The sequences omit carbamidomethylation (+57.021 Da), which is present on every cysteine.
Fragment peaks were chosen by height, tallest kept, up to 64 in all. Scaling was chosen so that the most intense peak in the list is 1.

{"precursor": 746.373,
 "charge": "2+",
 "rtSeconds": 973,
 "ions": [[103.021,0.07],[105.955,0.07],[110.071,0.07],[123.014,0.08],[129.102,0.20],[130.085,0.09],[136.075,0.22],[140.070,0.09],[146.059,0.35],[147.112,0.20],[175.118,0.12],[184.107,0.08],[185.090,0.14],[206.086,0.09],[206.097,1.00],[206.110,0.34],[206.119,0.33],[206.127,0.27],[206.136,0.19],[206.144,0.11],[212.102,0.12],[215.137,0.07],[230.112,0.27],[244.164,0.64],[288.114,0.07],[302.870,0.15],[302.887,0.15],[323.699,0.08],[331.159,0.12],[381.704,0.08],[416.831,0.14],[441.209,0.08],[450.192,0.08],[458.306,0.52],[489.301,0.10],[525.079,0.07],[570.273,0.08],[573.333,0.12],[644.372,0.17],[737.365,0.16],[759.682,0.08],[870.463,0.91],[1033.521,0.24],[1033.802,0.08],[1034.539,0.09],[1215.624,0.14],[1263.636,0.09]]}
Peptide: QTTQYPEAN(deam)ALVR
Estimated confidence: 99%
Explained intensity: 34%
Bonds covered: 8 of 12
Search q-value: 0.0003
Neutral mass: 1490.731 Da
Order not shown by the fragments: Q1-T2, P6-E7, A10-V12
Annotation: imm(Y) 136.075, y1 175.118, b2-H2O 212.102, b2 230.112, b3 331.159, b4-H2O 441.209, y4 458.306, y5 573.333, y6 644.372, p-H2O++ 737.365, y8 870.463, y9 1033.521

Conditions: Biological source: Mus musculus. Sample conditions: genotype: wild type; treatment: anti-DBT antibody pull-down. Digestion was done with trypsin. Acquired on Q Exactive with HCD.